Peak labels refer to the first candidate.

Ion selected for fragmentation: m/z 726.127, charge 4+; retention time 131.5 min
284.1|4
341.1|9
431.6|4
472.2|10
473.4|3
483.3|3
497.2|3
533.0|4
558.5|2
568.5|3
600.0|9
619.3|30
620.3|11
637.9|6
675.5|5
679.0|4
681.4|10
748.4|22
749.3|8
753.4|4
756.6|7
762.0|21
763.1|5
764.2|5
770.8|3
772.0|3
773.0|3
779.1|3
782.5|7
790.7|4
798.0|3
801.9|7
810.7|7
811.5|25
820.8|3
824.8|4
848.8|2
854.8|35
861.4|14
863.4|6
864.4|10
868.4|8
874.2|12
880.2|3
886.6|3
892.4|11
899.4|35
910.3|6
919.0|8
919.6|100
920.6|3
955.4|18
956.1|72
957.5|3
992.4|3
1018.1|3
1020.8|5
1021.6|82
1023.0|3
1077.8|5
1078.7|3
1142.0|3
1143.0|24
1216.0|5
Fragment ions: y2 = 284.1; y3 = 341.1; y4 = 472.2; y5 = 619.3; y6 = 748.4; y7 = 861.4; y8 = 992.4; y16²⁺ = 919.6; b10²⁺ = 483.3; b18²⁺ = 899.4; b18³⁺ = 600.0; b19²⁺ = 955.4; b20³⁺ = 681.4; b21²⁺ = 1077.8; b24³⁺ or b17-H2O²⁺ = 854.8; y4 isotope = 473.4; y5 isotope = 620.3; y6 isotope = 749.3
Interpretation: DIAGRGIANPVATFRSVALMLEFMGHQ, 99%
Modifications: none; Elemental formula: C128H205N37O36S2; Calculated mass: 2900.4789 Da; Intensity explained: 44%; Source protein: Homoisocitrate dehydrogenase (lys12, O14104); Organism: Schizosaccharomyces pombe; Residues whose order the peaks leave open: D1-P10, A12-A18, H26-Q27

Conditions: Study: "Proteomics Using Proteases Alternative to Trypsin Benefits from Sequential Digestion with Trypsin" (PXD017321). Sample species: Schizosaccharomyces pombe OY26. Experimental condition: strain: oy26; material: whole cell lysate; extract: in-gel digest with AspN. The protease here was Asp-N. Acquisition: CID on LTQ Orbitrap Elite. Low-resolution MS/MS; allow 0.5 m/z on fragment masses.